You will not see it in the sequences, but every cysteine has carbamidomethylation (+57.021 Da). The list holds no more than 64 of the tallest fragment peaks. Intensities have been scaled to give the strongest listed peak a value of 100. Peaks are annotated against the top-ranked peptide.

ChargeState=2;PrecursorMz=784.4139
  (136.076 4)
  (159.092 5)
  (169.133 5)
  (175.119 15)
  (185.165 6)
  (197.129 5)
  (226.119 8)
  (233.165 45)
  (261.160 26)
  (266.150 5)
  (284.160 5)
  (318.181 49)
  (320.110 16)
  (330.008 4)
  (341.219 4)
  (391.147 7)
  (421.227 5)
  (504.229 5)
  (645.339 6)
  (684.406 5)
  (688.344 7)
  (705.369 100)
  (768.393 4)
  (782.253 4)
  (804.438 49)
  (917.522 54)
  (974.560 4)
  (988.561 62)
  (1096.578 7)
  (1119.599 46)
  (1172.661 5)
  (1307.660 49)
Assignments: int VP-CO = 169.133; y1 = 175.119; int VP = 197.129; int PQ = 226.119; a2 = 233.165; b2 = 261.160; b3 = 318.181; int GMM = 320.110; int GMMA = 391.147; y6-NH3 = 688.344; y6 = 705.369; y7 = 804.438; y8 = 917.522; y9 = 988.561; y10 = 1119.599; y12 = 1307.660
Possible sequences:
* FIGMMAIVPQTFGR (90%)
Elemental formula: C72H114N18O17S2
Monoisotopic mass: 1566.8051 Da
Mass error: +5.2 ppm
Bond coverage: 8 of 13
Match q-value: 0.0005
Observed mass: 1566.813 Da

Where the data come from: Sampled organism(s): Cajanus cajan. Recorded for this sample: material: leaf. Digestion of the proteins employed trypsin. Analysis was carried out on Q Exactive HF.